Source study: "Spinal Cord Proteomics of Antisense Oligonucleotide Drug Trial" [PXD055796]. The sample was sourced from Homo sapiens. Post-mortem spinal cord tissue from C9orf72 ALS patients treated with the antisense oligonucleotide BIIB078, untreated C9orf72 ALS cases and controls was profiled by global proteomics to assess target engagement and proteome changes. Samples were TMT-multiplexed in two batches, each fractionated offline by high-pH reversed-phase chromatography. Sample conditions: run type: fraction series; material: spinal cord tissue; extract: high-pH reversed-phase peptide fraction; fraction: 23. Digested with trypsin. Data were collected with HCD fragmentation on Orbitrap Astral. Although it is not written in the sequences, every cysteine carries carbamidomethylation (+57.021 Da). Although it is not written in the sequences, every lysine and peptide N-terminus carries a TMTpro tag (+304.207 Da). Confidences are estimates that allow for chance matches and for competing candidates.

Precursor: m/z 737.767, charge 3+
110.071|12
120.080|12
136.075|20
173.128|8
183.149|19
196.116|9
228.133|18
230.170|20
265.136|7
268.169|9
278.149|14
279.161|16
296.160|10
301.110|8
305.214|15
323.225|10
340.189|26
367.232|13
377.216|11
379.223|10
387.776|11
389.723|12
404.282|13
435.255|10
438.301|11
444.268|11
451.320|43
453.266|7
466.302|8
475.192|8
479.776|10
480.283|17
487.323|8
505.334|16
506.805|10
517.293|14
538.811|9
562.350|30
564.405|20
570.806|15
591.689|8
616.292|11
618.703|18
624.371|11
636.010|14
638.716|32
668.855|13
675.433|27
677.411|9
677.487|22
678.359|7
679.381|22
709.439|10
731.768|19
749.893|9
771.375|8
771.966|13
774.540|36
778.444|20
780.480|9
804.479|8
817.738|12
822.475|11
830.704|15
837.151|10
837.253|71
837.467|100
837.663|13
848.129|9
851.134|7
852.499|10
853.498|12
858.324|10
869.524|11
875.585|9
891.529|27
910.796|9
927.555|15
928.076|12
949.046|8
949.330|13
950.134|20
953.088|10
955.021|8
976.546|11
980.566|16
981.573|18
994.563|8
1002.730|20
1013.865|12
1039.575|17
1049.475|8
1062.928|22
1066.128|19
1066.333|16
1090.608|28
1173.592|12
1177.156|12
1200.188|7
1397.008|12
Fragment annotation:
451.320,y1
774.540,y4
562.350,b3
1090.608,b9
675.433,b4
677.487,y3
564.405,y2
731.768,parent-H2O+++
505.334,b2
305.214,cleaved tag
976.546,b7
387.776,y4++
438.301,y5++
875.585,y5
804.479,b5
487.323,b2-H2O
Suggested sequence: SLGIETAGGVM(+15.99)TPLIK
Match probability: 0.99
Modified residues: oxidation on M11; Calculated monoisotopic mass: 2210.2841 Da; Matched intensity: 20%; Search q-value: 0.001; Protein: Heat shock-related 70 kDa protein 2 (HSPA2, P54652); Residues: 403-418; Taxon: Homo sapiens; Neutral mass: 2210.279 Da; Specificity: one end was not made by the enzyme